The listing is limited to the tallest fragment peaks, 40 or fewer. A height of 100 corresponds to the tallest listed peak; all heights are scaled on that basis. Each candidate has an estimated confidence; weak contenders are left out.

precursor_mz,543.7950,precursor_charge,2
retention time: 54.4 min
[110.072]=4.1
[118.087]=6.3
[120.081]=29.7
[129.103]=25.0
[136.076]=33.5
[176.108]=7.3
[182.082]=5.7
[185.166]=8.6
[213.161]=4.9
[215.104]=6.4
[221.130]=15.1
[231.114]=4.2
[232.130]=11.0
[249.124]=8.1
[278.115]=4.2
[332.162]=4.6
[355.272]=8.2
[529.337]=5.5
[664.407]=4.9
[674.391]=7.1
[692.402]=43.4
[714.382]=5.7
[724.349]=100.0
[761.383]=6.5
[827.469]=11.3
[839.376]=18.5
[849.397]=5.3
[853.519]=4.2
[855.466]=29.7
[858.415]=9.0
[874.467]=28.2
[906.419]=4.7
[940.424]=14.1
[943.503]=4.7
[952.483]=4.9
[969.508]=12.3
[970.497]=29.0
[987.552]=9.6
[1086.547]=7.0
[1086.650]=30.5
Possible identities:
* KLISSYYNV (firm, 99%)
PTMs: none; Theoretical neutral mass: 1085.5757 Da; Error: -0.2 ppm; Bonds covered: 5 of 8; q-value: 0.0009; Observed mass: 1085.575 Da; Residues whose order the peaks leave open: K1-I3
Marked peaks: 118.09 y1, 232.13 y2, 355.27 b3, 529.34 b5, 692.40 b6, 855.47 b7, 969.51 b8, 215.10 y2-NH3, 674.39 b6-H2O, 952.48 b8-NH3, 664.41 a6, 827.47 a7, 136.08 Imm-Y
Looks chimeric with: FTDPRTMGY, 2+, precursor 544.25. Ions: 182.08 y1, 249.12 b2, 724.35 y6, 839.38 y7, 849.40 b7, 906.42 b8, 940.42 y8

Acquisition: Material from Homo sapiens was analysed. Conditions of this sample: strain: HCT116; material: colon cancer cells. No protease digestion was performed before the peptides were measured. Spectra were acquired on Orbitrap Fusion Lumos.